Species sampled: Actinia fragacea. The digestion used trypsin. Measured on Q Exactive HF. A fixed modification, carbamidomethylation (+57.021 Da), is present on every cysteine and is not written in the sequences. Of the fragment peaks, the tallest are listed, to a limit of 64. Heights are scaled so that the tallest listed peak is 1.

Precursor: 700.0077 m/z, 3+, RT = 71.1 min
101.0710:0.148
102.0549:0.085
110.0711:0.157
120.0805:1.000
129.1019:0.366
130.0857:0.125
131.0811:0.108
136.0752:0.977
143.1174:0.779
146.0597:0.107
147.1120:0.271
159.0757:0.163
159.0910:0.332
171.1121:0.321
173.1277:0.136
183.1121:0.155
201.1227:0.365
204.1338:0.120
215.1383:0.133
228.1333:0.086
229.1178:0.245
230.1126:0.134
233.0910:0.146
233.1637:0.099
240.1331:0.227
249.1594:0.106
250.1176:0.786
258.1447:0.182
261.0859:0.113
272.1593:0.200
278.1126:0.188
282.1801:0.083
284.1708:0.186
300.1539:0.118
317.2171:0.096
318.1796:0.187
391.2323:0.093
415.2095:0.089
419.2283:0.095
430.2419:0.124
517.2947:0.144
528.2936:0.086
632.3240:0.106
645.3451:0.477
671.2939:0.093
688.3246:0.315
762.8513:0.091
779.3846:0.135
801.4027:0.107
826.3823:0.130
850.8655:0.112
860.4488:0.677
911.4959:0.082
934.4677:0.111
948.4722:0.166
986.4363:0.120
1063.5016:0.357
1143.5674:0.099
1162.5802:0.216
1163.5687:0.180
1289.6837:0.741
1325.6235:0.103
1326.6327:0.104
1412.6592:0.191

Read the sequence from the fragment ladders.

Converting the precursor at m/z 700.0077 (3+) to neutral mass gives 2097.001 Da.

In the y series, reading runs from the C-terminus and begins at water plus a proton (19.018):
y1 147.1120: +128.0942 = K
y2 284.1708: +137.0588 = H
y3 415.2095: +131.0387 = M
y4 528.2936: +113.0841 = L/I
y5 688.3246: +160.0310 = C(+57.02)
y6 801.4027: +113.0781 = L/I
y7 948.4722: +147.0695 = F
y8 1063.5016: +115.0294 = D
y9 1162.5802: +99.0786 = V
y10 1325.6235: +163.0433 = Y
y11 1412.6592: +87.0357 = S
The gap from the last y ion to the whole peptide (MH+) is 685.35, which corresponds to a gap of unknown composition

b-ion ladder, read starting at the N-terminus, from a single proton (1.007):
b2 171.1121: +170.1048 = perhaps A + V, or G + L/I (order unknown)
b3 258.1447: +87.0326 = S

The complement of y 1412.6592 lies 428.21 from b 258.1447: a gap of unknown composition

From these steps alone: [170.1048]S[428.21]SYVDFLCLMHK. Any L could be I.

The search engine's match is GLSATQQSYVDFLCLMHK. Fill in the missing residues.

Gap 170.1048 -> GL (170.106)
Gap 428.21 -> ATQQ (428.202)
Whole peptide: calculated 2097.002 Da, measured 2097.001.

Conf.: high, 99%
Assigned peaks:
147.1120 y1
284.1708 y2
415.2095 y3
528.2936 y4
688.3246 y5
801.4027 y6
948.4722 y7
1063.5016 y8
1162.5802 y9
1325.6235 y10
1412.6592 y11
171.1121 b2
258.1447 b3
129.1019 y1-H2O
130.0857 y1-NH3
671.2939 y5-NH3
826.3823 y13-NH3++
240.1331 b3-H2O
143.1174 a2
131.0811 int. SA-CO
159.0757 int. SA
173.1277 int. LS-CO
183.1121 int. LS-H2O
201.1227 int. LS
230.1126 int. TQ
272.1593 int. LSA
101.0710 Q immonium
110.0711 H immonium
120.0805 F immonium
136.0752 Y immonium
1326.6327 y10 iso1